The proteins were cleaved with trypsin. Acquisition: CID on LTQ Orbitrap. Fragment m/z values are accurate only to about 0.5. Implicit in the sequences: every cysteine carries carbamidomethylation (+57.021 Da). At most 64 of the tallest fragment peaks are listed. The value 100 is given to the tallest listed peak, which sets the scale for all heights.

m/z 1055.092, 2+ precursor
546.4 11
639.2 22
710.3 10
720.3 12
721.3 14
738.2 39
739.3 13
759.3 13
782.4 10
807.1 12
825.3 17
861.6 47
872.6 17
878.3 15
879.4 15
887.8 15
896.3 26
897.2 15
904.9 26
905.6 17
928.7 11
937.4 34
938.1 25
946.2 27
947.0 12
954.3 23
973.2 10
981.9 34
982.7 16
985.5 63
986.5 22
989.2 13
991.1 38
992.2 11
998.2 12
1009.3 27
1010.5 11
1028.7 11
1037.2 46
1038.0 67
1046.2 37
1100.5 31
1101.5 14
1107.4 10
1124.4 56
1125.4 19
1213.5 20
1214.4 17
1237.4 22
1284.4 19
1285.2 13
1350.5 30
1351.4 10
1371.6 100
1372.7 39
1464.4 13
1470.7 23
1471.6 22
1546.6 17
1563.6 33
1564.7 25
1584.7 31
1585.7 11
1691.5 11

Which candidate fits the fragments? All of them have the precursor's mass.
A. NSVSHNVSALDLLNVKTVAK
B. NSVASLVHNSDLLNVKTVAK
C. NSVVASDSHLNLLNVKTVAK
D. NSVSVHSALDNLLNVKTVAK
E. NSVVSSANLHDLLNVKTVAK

A fits best.

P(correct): 99%
Fragment annotation:
b(6): 639.2
b(7): 738.2
b(7) isotope: 739.3
y(7): 759.3
b(15)^2: 782.4
b(8): 825.3
y(16)^2: 861.6
b(9)-18: 878.3
b(9): 896.3
b(9) isotope: 897.2
y(17)^2: 904.9
y(18)^2: 954.3
b(19)^2: 981.9
y(9): 985.5
y(9) isotope: 986.5
b(10): 1009.3
parent-18^2: 1046.2
y(10): 1100.5
y(10) isotope: 1101.5
b(11)-17: 1107.4
b(11): 1124.4
b(11) isotope: 1125.4
y(11): 1213.5
y(11) isotope: 1214.4
b(12): 1237.4
b(13): 1350.5
b(13) isotope: 1351.4
y(13): 1371.6
y(13) isotope: 1372.7
y(14): 1470.7
y(14) isotope: 1471.6
b(15)-17: 1546.6
b(15): 1563.6
b(15) isotope: 1564.7
y(15): 1584.7
y(15) isotope: 1585.7